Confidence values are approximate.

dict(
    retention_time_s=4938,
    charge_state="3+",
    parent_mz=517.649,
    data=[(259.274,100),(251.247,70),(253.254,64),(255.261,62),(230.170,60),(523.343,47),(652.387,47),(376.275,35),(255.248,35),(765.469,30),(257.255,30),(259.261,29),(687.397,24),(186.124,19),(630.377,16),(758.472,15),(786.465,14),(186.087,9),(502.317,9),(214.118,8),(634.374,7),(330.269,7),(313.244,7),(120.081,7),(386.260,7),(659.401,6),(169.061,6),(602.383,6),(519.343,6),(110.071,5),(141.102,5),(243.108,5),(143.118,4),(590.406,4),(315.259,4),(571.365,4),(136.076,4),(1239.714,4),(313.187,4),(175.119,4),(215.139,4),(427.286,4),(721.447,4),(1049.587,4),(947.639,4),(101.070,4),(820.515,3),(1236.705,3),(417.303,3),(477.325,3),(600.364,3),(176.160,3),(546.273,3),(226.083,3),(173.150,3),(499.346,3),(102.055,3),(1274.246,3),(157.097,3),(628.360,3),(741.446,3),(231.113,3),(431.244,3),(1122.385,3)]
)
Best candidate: SK(+229.16)GQGVIEFK(+229.16) (99%)
Formula: C65[13C]8H121N15[15N]2O19
Matched intensity: 38%
Cleavages seen: 7 of 9
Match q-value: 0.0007
Taxon: Mytilus galloprovincialis
Neutral mass: 1549.925 Da
Interpreted peaks:
* 230.170 = tag ion
* 523.343 = y2
* 652.387 = y3
* 376.275 = y1
* 765.469 = y4
* 687.397 = b5
* 630.377 = b4
* 758.472 = a6
* 786.465 = b6
* 502.317 = b3
* 634.374 = y3-H2O
* 120.081 = F immonium
* 659.401 = a5
* 602.383 = a4
* 243.108 = internal GQG
* 427.286 = b2-H2O
* 101.070 = Q immonium
* 417.303 = a2
* 600.364 = internal K(+229.16)GQG
* 102.055 = E immonium

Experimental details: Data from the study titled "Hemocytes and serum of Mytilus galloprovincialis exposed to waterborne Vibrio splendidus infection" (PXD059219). Species sampled: Mytilus galloprovincialis. Recorded for this sample: run type: fraction series; material: hemocytes; tmt mix: 5 control and 5 Vibrio splendidus infected pools; fraction: high pH fraction 5. Cleavage enzyme: trypsin. Analysis was carried out on LTQ Orbitrap Elite.